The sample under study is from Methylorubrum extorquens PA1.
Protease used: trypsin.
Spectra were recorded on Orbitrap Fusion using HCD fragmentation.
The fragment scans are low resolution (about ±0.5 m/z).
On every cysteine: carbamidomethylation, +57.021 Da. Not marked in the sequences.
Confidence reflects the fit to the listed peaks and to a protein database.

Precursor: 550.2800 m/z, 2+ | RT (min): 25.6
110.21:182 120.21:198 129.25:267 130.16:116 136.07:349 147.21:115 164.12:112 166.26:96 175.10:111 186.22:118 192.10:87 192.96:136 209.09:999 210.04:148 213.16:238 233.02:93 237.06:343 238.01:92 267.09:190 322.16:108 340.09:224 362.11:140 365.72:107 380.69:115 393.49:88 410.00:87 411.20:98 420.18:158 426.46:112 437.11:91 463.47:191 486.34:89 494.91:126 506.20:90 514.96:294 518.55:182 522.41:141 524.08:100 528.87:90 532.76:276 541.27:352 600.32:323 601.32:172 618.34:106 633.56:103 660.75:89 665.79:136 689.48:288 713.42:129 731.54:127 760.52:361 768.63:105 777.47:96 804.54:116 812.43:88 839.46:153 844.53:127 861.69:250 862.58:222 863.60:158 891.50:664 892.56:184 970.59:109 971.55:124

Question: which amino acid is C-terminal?
The residue is arginine (R).

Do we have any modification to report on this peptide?
No.

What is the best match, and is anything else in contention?
AHMAAAGLAMR, 99%

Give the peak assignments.
  175.10 y(1) +R
  618.34 y(6)
  689.48 y(7) +A
  760.52 y(8) +A
  891.50 y(9) +M
  514.96 y(10)²⁺ +H
  209.09 b(2) +AH
  340.09 b(3) +M
  411.20 b(4) +A
  322.16 b(3)-H2O
  541.27 prec-H2O²⁺
  110.21 imm. H
  892.56 y(9)+i

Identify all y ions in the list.
y1, y6, y7, y8, y9 and y10.

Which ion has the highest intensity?
It is b(2) at m/z 209.09: the first 2 residues (AH), charge 1+.

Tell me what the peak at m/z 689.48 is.
The ion y(7) accounts for m/z 689.48: the last 7 residues (AAGLAMR), charge 1+.